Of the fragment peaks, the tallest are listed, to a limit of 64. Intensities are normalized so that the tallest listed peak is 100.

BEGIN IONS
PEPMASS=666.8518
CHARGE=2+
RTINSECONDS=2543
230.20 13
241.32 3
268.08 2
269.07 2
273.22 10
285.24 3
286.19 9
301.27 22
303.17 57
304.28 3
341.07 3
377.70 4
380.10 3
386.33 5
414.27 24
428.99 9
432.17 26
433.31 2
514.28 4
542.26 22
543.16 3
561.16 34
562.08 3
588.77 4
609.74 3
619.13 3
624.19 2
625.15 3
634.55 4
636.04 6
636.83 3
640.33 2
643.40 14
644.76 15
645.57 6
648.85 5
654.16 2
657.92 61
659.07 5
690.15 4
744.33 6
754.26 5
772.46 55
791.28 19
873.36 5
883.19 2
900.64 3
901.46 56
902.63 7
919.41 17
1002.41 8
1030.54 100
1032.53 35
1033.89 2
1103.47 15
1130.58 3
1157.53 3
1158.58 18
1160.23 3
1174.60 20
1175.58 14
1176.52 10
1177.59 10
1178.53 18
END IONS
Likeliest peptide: [TMT6plex]-ALQTEEEQR (99%)
PTMs: a TMT 6/10/11-plex tag on the N-terminus; Calculated monoisotopic mass: 1331.6884 Da; Share of listed intensity explained: 72%; Bond coverage: 8 of 8; Protein match: V-type proton ATPase subunit a (PAPYR_10425, A0ABQ8U8U1); Species: Paratrimastix pyriformis; Observed mass: 1331.689 Da; Specificity: one end was not made by the enzyme; Order not shown by the fragments: none
Annotation: 1030.54 [b7]; 657.92 [parent-H2O++]; 303.17 [y2]; 901.46 [b6]; 772.46 [b5]; 1032.53 [y8]; 561.16 [y4]; 432.17 [y3]; 414.27 [b2]; 542.26 [b3]; 301.27 [b1]; 791.28 [y6]; 1158.58 [b8]; 919.41 [y7]; 643.40 [b4]; 273.22 [a1]; 286.19 [y2-NH3]; 902.63 [b6 isotope]; 386.33 [a2]; 514.28 [a3]; 285.24 [y2-H2O]; 562.08 [y4 isotope]; 1130.58 [a8]; 433.31 [y3 isotope]

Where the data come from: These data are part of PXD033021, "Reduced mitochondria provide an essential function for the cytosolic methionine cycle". Derived from Paratrimastix pyriformis. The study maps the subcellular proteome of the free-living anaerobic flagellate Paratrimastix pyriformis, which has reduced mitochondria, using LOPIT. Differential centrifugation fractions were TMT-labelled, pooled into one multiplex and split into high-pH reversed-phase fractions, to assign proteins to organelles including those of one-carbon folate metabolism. Digestion of the proteins employed trypsin. The measurements used Orbitrap Fusion as the mass spectrometer and CID for fragmentation. Fragment tolerance: 0.5 m/z.